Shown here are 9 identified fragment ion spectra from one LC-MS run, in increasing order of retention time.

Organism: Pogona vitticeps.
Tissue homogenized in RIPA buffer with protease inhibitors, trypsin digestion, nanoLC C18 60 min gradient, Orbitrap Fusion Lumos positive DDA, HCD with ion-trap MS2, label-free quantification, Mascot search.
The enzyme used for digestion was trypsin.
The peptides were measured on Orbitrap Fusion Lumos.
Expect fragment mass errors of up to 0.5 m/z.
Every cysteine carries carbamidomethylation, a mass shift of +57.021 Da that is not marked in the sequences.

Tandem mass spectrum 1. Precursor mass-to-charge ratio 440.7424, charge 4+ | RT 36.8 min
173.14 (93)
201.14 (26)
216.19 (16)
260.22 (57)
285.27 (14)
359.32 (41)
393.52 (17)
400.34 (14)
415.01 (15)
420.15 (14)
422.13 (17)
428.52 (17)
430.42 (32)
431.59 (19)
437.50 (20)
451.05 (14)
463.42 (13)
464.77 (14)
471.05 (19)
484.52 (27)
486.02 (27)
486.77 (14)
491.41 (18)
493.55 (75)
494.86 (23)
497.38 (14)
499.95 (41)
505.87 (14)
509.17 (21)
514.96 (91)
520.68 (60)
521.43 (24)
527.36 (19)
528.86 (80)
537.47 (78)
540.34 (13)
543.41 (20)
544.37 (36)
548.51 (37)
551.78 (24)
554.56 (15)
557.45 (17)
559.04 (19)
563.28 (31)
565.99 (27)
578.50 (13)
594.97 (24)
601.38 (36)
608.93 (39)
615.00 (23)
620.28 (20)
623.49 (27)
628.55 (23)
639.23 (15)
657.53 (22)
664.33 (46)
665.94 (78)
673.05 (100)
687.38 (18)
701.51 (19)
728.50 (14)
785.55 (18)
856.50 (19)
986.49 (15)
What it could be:
  SLSKVERANACNAVIK - almost certain
Precursor neutral mass: 1758.940 Da
Explained peaks:
mz,ion
173.14,a2
201.14,b2
260.22,y2
359.32,y3
430.42,y4
493.55,b9²⁺
520.68,y14³⁺
527.36,y5-NH3
528.86,b10²⁺
544.37,y5
559.04,y10²⁺
608.93,b11²⁺
623.49,y11²⁺
665.94,b12²⁺
673.05,y12²⁺
687.38,y6-NH3
701.51,b13²⁺

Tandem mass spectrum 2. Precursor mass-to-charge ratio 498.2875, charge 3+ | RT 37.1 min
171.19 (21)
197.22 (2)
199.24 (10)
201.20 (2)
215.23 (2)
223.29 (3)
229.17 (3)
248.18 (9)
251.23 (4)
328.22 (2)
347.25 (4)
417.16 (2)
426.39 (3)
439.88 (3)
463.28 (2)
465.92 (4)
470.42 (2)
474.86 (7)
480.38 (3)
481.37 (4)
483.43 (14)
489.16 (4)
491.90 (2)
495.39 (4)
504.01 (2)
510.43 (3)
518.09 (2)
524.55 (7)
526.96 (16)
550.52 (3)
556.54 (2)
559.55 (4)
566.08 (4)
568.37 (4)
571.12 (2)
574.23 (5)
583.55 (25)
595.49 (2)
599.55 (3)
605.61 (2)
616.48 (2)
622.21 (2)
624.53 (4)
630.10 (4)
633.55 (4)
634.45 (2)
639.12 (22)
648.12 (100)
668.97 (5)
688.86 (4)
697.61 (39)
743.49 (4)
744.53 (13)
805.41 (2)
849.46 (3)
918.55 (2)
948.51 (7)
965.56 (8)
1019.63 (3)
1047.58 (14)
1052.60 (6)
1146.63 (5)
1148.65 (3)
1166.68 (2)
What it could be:
  VVELSPERHVVTK - almost certain
Precursor neutral mass: 1491.841 Da
Explained peaks:
mz,ion
171.19,a2
199.24,b2
248.18,y2
328.22,b3
347.25,y3
483.43,y8²⁺
526.96,y9²⁺
583.55,y10²⁺
639.12,y11-H2O²⁺
648.12,y11²⁺
697.61,y12²⁺
948.51,y8-NH3
965.56,y8
1047.58,b9
1052.60,y9
1146.63,b10
1148.65,y10-NH3

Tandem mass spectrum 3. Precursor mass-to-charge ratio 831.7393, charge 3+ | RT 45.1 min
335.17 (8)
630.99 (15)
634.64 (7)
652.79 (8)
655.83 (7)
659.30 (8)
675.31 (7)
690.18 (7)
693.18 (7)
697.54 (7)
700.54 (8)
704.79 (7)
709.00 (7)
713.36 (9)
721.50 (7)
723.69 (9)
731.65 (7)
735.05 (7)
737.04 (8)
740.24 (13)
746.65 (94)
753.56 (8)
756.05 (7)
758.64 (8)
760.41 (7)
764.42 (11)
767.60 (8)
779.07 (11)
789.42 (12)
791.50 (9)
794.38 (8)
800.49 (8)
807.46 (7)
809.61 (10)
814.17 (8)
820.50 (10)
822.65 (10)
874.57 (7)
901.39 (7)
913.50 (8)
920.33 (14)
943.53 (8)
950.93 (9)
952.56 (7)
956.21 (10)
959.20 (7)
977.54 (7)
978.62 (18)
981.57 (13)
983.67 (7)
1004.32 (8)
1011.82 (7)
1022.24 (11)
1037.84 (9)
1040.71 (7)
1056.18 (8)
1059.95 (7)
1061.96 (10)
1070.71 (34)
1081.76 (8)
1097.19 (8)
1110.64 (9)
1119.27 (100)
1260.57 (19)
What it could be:
  GAKPPSPEELNLPKDEAGNVDCR - highly likely
Precursor neutral mass: 2492.196 Da
Explained peaks:
mz,ion
335.17,y2
630.99,y11²⁺
746.65,y20³⁺
764.42,b8
789.42,y21³⁺
791.50,y7
920.33,y8
978.62,y17²⁺
1022.24,y18²⁺
1061.96,y19-NH3²⁺ or y19-H2O²⁺
1070.71,y19²⁺
1119.27,y20²⁺
1260.57,y11

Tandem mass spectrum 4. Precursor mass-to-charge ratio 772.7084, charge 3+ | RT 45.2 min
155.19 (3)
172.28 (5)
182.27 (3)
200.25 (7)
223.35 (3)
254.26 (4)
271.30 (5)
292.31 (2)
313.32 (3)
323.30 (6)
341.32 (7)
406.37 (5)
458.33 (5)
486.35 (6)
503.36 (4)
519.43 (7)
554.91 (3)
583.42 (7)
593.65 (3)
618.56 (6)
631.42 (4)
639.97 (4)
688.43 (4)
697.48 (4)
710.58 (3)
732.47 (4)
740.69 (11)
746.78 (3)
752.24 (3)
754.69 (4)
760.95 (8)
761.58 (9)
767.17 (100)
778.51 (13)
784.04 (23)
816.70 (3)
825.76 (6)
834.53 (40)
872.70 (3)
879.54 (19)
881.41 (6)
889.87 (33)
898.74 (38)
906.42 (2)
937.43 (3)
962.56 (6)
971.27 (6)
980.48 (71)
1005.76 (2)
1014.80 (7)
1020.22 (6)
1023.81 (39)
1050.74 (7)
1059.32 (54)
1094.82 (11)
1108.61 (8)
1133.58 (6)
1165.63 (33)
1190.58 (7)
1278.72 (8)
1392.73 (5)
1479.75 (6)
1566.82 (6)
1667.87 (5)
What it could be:
  QAASYQTSSNLGKTTCVLCAR - almost certain
Precursor neutral mass: 2315.103 Da
Explained peaks:
mz,ion
172.28,a2
182.27,b2-H2O
200.25,b2
254.26,b3-NH3
271.30,b3
341.32,b4-NH3
406.37,y3
503.36,b5-H2O
519.43,y4
554.91,y9²⁺
583.42,y10²⁺
618.56,y5
639.97,y11²⁺
710.58,b14-H2O²⁺
732.47,b7-H2O
740.69,y13²⁺
760.95,b15-H2O²⁺
767.17,parent-H2O³⁺
778.51,y6
784.04,y14²⁺
834.53,y15²⁺
879.54,y7
898.74,y16²⁺
906.42,b9-H2O
962.56,y8-H2O
980.48,y8
1023.81,y18²⁺
1059.32,y19²⁺
1094.82,y20²⁺
1108.61,y9
1133.58,b11-H2O
1165.63,y10
1190.58,b12-H2O
1278.72,y11
1392.73,y12
1479.75,y13
1566.82,y14
1667.87,y15

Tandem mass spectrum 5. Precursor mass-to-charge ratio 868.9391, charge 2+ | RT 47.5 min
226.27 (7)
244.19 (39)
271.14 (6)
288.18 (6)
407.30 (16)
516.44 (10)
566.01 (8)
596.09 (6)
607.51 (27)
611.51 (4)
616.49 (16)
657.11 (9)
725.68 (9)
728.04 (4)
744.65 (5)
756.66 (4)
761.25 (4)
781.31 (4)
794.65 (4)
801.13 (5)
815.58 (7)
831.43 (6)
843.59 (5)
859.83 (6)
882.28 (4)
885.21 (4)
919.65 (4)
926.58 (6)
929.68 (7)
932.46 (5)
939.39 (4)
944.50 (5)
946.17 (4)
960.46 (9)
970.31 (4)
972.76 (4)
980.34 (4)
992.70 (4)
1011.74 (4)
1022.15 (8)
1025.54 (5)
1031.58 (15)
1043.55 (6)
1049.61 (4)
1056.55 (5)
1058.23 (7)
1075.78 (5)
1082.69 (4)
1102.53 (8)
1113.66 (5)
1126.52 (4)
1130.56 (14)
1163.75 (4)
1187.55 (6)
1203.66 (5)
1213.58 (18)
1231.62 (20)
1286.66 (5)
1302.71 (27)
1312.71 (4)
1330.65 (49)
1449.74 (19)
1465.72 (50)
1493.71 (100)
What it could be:
  MRPPEGYEAVTVYPK - almost certain
Precursor neutral mass: 1735.864 Da
Explained peaks:
mz,ion
226.27,y2-H2O
244.19,y2
271.14,b2-NH3
288.18,b2
407.30,y3
516.44,b9²⁺
566.01,b10²⁺
607.51,y5
616.49,b11²⁺
725.68,y13²⁺
831.43,b7
932.46,a8
960.46,b8
1031.58,b9
1102.53,a10
1113.66,b10-NH3
1126.52,y10
1130.56,b10
1203.66,a11
1213.58,b11-H2O
1231.62,b11
1302.71,a12
1312.71,b12-H2O
1330.65,b12
1449.74,y13
1465.72,a13
1493.71,b13

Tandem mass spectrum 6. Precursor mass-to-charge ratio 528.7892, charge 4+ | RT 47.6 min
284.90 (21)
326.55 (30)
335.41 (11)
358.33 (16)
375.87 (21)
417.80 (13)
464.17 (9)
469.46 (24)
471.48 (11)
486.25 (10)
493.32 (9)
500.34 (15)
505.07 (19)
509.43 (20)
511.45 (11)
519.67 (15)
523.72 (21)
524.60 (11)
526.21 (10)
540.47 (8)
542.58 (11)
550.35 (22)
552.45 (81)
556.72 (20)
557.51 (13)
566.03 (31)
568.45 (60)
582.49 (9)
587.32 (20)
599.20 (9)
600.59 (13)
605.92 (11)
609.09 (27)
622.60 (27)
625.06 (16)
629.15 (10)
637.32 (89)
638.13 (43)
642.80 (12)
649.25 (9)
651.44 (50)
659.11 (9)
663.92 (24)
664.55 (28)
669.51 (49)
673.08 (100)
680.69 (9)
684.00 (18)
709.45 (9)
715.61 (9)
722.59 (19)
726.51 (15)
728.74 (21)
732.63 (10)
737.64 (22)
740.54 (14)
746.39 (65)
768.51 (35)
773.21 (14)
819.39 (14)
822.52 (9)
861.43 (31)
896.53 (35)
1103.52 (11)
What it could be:
  RAGIAVTVAGLGGKDPVQCSR - almost certain
Precursor neutral mass: 2111.128 Da
Explained peaks:
mz,ion
284.90,b6²⁺
335.41,b7²⁺
469.46,b5
550.35,y4
552.45,y10²⁺
568.45,b6
609.09,y11²⁺
637.32,y12²⁺
649.25,y5
651.44,b7-H2O
669.51,b7
673.08,y13²⁺
684.00,b15²⁺
722.59,y14²⁺
732.63,b16²⁺
746.39,y6
768.51,b8
773.21,y15²⁺ or b17-H2O²⁺
822.52,y16²⁺ or b9-NH3
861.43,y7
896.53,b10
1103.52,y10

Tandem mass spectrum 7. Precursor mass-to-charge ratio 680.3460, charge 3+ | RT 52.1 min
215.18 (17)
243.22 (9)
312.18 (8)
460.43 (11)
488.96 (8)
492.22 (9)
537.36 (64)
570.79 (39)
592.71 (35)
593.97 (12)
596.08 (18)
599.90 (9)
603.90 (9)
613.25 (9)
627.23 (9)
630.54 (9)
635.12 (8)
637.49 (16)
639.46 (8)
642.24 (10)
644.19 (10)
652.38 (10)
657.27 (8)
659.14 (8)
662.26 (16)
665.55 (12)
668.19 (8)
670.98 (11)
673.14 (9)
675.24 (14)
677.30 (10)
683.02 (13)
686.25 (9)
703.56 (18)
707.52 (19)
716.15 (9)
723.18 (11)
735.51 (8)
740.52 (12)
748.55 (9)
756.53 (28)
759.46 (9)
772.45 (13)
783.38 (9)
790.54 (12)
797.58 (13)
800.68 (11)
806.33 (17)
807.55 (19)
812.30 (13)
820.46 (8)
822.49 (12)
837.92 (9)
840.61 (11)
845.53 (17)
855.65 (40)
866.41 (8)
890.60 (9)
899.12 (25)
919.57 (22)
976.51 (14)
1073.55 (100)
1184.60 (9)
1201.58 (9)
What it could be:
  ELSPTFYQPGPDYIKQR - almost certain
Precursor neutral mass: 2038.016 Da
Explained peaks:
mz,ion
215.18,a2
243.22,b2
312.18,b3-H2O
460.43,y7²⁺
488.96,y8²⁺
537.36,y9²⁺
570.79,y14³⁺
637.49,y16³⁺
657.27,b6-H2O
675.24,b6
683.02,y11²⁺
707.52,y5
748.55,b13²⁺
756.53,y12²⁺
820.46,b7-H2O
822.49,y6
855.65,y14²⁺
899.12,y15²⁺
919.57,y7
976.51,y8
1073.55,y9
1201.58,y10

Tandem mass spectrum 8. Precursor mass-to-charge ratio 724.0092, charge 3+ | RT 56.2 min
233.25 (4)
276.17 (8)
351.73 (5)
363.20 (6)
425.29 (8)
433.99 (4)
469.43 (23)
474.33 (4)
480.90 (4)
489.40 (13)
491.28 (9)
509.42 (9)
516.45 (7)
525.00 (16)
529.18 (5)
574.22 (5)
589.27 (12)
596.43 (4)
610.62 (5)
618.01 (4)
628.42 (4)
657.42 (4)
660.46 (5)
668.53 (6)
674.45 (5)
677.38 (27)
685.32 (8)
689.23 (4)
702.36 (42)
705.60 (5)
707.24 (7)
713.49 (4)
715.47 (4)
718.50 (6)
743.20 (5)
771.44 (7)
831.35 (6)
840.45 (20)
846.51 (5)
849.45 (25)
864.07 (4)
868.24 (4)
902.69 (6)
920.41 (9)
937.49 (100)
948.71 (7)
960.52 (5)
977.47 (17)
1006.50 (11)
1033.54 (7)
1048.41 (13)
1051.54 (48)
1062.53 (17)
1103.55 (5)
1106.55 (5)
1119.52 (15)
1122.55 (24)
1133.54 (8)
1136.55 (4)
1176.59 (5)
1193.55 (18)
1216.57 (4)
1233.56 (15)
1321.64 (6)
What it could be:
  KCANDIFQAANPYWQTSR - almost certain
Precursor neutral mass: 2169.006 Da
Explained peaks:
mz,ion
351.73,b6²⁺
363.20,y3
425.29,b7²⁺
469.43,y7²⁺
489.40,b8²⁺
491.28,y4
525.00,b9²⁺
589.27,b5
677.38,y5
685.32,b6-NH3
702.36,b6
840.45,y6
849.45,b7
920.41,y7-NH3
937.49,y7
960.52,b8-NH3
977.47,b8
1033.54,y8-H2O
1048.41,b9
1051.54,y8
1119.52,b10
1122.55,y9
1176.59,y10-NH3
1193.55,y10
1216.57,b11-NH3
1233.56,b11
1321.64,y11

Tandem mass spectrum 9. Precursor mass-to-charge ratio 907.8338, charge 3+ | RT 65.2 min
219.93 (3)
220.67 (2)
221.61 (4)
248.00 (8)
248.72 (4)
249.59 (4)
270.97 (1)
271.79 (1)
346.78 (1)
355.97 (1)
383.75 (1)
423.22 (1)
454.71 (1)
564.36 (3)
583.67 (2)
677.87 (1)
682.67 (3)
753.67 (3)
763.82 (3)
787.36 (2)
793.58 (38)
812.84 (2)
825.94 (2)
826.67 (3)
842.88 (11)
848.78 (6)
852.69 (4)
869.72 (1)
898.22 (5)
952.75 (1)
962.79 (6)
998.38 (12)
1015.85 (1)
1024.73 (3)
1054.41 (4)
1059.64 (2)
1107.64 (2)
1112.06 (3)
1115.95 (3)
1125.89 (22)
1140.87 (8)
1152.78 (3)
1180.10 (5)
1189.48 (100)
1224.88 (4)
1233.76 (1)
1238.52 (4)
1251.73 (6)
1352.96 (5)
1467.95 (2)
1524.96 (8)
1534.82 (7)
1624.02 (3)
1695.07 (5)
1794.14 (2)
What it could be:
  DMVPGDIAEVAVGDKVPADIRIISIK - almost certain
Precursor neutral mass: 2720.480 Da
Explained peaks:
mz,ion
812.84,y15²⁺
842.88,y7
1054.41,y20²⁺
1112.06,y21²⁺
1125.89,y10
1224.88,y11
1238.52,y24²⁺
1352.96,y12
1467.95,y13
1524.96,y14
1624.02,y15
1695.07,y16
1794.14,y17